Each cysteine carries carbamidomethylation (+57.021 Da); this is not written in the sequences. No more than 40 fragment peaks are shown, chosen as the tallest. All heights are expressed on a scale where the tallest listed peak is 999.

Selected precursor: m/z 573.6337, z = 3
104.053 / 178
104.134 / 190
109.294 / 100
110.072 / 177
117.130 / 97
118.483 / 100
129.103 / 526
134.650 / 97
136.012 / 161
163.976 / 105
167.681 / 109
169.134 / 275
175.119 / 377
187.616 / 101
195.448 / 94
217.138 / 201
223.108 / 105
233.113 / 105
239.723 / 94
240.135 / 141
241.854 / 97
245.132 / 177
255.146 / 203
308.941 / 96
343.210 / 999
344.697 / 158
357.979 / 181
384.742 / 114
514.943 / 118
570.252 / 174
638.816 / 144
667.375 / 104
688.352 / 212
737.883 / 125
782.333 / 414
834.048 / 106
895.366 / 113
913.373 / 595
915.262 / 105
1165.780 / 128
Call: LMVVKEDTDGTAGARR
Probability: 90%
Mods: none
Chemical formula: C70H123N23O25S
Protein match: U7 snRNA-associated Sm-like protein LSm11 (Lsm11, Q8BUV6)
Species: Mus musculus
Measured neutral mass: 1717.879 Da
Fragment assignments: 104.053: imm M, 175.119: y1, 217.138: a2, 245.132: b2, 344.697: y7^2, 638.816: y12^2, 688.352: y13^2, 737.883: y14^2

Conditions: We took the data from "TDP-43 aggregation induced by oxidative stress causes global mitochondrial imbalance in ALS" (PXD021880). The analysed material came from Mus musculus. Digestion: trypsin. The instrument was Q Exactive HF. These are deconvoluted peaks, so an ion of higher charge, the precursor included, can appear at its 1+ m/z.